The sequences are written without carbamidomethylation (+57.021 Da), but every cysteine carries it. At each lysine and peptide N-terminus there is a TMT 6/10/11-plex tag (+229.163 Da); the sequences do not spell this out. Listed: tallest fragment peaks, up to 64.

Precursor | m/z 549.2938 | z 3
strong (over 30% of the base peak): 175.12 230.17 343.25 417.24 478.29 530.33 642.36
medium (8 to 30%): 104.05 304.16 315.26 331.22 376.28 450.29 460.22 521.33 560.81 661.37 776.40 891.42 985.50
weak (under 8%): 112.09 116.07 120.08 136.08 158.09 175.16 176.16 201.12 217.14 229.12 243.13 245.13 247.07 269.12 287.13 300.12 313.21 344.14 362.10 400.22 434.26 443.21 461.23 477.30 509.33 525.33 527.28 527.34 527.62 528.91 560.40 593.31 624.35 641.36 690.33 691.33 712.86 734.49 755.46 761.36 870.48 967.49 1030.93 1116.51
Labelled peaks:
175.12  y1 +R
304.16  y2 +E
417.24  y3 +I
530.33  y4 +L
661.37  y5 +M
776.40  y6 +D
891.42  y7 +D
343.25  b1 +L
642.36  b4 +PSD
870.48  b6 +LD
985.50  b7 +D
158.09  y1-NH3
287.13  y2-NH3
400.22  y3-NH3
509.33  b3-H2O
624.35  b4-H2O
967.49  b7-H2O
315.26  a1
201.12  internal DL-CO
229.12  internal DL
243.13  internal IE
247.07  internal DM
300.12  internal PSD
344.14  internal DLD
362.10  internal DDM
104.05  immonium M
112.09  immonium R-NH3
230.17  tag ion
Best candidate: LPSDLDDMLIER
Est. probability: 0.99
Precursor mass error: +0.0 ppm | Intensity explained: 63% | Observed mass: 1644.860 Da

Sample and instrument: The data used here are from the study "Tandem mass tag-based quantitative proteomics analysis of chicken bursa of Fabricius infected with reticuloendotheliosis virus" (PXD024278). Material from Gallus gallus was analysed. The peptides come from proteins digested with trypsin. MS/MS on Q Exactive Plus, fragmentation by HCD.